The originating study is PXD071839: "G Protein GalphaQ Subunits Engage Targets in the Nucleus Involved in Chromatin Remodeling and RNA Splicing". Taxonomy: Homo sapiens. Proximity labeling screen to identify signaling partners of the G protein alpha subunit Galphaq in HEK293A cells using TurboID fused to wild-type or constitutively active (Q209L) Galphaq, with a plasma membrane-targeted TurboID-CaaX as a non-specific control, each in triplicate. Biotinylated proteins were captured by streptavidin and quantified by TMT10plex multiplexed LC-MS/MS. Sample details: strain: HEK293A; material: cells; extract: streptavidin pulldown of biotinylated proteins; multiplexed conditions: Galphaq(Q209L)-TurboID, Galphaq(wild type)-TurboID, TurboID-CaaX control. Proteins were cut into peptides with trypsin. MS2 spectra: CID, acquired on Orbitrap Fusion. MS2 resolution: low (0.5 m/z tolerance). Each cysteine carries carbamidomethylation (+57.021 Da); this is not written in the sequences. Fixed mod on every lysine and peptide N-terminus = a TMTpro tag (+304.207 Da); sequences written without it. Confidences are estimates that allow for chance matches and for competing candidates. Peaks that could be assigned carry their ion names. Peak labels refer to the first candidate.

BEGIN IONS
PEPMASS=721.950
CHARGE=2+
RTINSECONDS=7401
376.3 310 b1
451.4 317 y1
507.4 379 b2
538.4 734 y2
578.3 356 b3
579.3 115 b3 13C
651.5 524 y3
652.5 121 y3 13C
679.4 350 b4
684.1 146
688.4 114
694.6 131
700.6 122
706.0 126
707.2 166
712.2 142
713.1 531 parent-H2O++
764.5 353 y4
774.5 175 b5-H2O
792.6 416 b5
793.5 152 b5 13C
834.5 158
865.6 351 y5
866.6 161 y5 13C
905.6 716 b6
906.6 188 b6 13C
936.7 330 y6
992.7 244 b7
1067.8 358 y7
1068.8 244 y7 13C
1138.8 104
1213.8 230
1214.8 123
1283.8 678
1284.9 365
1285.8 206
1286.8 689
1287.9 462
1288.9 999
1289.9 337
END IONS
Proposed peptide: AMATLLSK
Estimated probability: 99%
Also possible: none
Modified residues: only the fixed ones | Elemental formula: C52[13C]14H117N11[15N]4O17S | Theoretical neutral mass: 1441.8824 Da | Backbone bonds with an ion: 7 of 7 | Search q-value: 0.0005 | From protein: Solute carrier family 12 member 2 (SLC12A2, P55011) | Protein positions: 1071-1078 | Measured neutral mass: 1441.885 Da | Residues whose order the peaks leave open: none